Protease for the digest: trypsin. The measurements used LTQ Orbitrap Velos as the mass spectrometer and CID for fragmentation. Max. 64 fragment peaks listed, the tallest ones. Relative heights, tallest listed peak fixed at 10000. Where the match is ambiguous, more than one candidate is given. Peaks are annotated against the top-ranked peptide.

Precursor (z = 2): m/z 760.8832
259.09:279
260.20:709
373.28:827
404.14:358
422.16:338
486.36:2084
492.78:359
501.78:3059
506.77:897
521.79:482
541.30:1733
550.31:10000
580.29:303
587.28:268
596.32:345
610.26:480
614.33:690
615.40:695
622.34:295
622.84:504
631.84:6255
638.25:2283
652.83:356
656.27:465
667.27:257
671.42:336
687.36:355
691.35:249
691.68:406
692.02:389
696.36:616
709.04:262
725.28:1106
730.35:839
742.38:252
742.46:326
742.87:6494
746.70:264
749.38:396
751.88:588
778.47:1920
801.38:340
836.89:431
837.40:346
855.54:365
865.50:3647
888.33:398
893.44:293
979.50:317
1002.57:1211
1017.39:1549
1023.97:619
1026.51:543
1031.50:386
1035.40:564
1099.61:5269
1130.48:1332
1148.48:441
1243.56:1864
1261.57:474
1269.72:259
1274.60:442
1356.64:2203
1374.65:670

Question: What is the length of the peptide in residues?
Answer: Peptide length = 12 residues.

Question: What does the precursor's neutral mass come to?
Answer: That works out to 1519.752 Da: (m/z − 1.00728) × 2.

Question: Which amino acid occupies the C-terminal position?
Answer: Lysine, written K.

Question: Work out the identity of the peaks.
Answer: 260.20 -> y2 +LK, 373.28 -> y3 +L, 486.36 -> y4 +I, 615.40 -> y5 +Q(deam), 778.47 -> y6 +Y, 865.50 -> y7 +S, 1002.57 -> y8 +H, 501.78 -> y8^2+, 1099.61 -> y9 +P, 550.31 -> y9^2+, 631.84 -> y10^2+ +Y, 696.36 -> y11^2+ +E, 259.09 -> b2 +EE, 422.16 -> b3 +Y, 656.27 -> b5 +PH, 1035.40 -> b8 +SYQ(deam), 1148.48 -> b9 +I, 1261.57 -> b10 +L, 1374.65 -> b11 +L, 492.78 -> y8-H2O^2+, 541.30 -> y9-H2O^2+, 687.36 -> y11-H2O^2+, 404.14 -> b3-H2O, 638.25 -> b5-H2O, 725.28 -> b6-H2O, 1017.39 -> b8-H2O, 1130.48 -> b9-H2O, 1243.56 -> b10-H2O, 1356.64 -> b11-H2O, 751.88 -> prec-H2O^2+

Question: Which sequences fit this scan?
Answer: EEYPHSYQ(deam)ILLK (0.99)